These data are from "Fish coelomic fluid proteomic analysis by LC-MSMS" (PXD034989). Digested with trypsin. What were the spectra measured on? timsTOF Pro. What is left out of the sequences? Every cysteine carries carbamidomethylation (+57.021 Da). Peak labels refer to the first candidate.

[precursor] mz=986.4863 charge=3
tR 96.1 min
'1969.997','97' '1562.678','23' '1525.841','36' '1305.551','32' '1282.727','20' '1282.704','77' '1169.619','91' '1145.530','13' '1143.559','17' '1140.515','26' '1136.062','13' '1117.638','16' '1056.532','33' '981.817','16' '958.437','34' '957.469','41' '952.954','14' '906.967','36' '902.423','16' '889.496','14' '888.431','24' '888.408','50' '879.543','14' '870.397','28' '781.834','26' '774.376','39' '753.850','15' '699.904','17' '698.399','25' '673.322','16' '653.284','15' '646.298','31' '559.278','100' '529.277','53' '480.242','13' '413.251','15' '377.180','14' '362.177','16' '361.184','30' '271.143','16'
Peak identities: y5 = 559.28; b11 = 1169.62; b12 = 1282.70; y8 = 888.41; b9 = 957.47; y7 = 774.38; b10 = 1056.53; y11 = 1305.55; y3 = 361.18; y8-H2O = 870.40; y13++ = 781.83; y13 = 1562.68; y5-H2O++ = 271.14; y6 = 673.32; y11++ = 653.28; y10 = 1145.53
Peptide matches:
#1 ILGM(+15.99)TDPNVVLILEQCWANTNPTGER (90%)
Modifications: oxidation on M4
Chemical formula: C127H205N35O42S2
Mass error: -1.8 ppm
Bond coverage: 12 of 25
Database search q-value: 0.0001
Protein match: Zona pellucida sperm-binding protein 4 (LOC100135906, A0A8C7W5U4)
Protein positions: 421-446